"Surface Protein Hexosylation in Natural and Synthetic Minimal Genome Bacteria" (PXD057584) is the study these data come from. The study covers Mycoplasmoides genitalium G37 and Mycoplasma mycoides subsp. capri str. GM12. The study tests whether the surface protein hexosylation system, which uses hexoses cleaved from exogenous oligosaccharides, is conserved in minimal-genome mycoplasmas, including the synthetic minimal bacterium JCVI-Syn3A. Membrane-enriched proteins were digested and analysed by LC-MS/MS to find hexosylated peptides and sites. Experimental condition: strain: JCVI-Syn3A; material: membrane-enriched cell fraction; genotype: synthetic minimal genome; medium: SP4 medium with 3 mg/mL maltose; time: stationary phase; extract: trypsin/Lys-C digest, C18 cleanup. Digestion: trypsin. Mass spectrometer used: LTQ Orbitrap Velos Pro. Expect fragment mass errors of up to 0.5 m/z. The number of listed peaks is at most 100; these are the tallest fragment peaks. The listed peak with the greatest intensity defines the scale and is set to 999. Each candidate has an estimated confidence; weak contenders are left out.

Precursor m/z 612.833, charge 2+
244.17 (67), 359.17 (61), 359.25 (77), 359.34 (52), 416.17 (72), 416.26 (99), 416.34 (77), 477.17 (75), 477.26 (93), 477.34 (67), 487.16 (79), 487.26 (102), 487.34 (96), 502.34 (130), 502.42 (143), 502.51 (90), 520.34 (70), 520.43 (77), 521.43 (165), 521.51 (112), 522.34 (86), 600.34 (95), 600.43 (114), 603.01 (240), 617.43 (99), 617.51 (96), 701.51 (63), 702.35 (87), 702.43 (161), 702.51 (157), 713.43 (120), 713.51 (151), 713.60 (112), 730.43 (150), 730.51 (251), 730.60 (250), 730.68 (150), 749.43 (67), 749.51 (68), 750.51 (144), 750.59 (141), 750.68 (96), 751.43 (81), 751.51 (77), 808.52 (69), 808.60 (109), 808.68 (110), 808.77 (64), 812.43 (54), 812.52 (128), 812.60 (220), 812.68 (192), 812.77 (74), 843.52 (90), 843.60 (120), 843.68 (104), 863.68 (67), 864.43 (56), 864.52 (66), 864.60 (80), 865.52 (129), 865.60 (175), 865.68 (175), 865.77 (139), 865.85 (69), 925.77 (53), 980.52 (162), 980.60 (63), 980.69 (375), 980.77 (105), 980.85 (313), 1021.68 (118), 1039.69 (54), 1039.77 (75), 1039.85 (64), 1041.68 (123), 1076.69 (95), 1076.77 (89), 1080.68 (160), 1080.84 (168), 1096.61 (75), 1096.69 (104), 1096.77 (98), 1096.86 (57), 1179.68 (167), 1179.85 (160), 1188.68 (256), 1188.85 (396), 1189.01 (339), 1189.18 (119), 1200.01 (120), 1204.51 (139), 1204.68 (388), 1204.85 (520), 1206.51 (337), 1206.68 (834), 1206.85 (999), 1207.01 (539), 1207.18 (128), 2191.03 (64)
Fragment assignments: 502.42 (y4); 617.43 (y5 +D); 730.51 (y6 +I); 843.60 (y7 +L); 980.69 (y8 +H); 600.43 (y5-NH3); 713.51 (y6-NH3); 477.26 (b4-H2O)
Candidates:
1. EDHLIDTILR, likely